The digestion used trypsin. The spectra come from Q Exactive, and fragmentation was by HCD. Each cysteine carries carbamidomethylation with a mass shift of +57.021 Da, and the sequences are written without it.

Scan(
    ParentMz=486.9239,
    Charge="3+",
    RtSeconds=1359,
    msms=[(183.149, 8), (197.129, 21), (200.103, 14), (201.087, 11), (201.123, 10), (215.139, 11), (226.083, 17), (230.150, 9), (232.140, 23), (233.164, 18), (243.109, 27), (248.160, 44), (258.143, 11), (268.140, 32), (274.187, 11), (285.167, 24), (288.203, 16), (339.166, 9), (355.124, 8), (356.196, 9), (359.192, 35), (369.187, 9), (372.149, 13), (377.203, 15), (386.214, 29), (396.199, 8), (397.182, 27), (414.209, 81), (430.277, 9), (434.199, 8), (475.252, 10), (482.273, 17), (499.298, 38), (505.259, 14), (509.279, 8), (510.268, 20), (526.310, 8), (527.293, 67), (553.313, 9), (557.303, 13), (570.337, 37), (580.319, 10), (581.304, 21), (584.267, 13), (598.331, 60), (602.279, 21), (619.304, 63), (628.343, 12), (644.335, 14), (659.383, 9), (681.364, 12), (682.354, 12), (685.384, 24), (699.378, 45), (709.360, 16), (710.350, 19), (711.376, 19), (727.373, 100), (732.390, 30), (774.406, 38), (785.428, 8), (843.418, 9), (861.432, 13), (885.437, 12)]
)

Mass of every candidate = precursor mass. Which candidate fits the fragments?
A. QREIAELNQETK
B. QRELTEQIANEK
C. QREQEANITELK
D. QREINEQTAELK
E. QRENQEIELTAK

Chosen: A (QREIAELNQETK). b and y ions matched in the spectrum: 11 for A, 5 for B, 2 for C, 3 for D and 2 for E.

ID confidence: 99%
Labelled peaks: y2 248.160, y3 377.203, y4 505.259, y5 619.304, y6 732.390, y7 861.432, b2 285.167, b3 414.209, b4 527.293, b5 598.331, b6 727.373, y2-H2O 230.150, y3-H2O 359.192, y5-NH3 602.279, y7-H2O 843.418, b2-NH3 268.140, b3-H2O 396.199, b3-NH3 397.182, b4-H2O 509.279, b4-NH3 510.268, b5-H2O 580.319, b5-NH3 581.304, b6-H2O 709.360, b6-NH3 710.350, a3 386.214, a4 499.298, a5 570.337, a6 699.378, internal AE 201.087, internal NQ 243.109, internal LNQ 356.196, internal NQE 372.149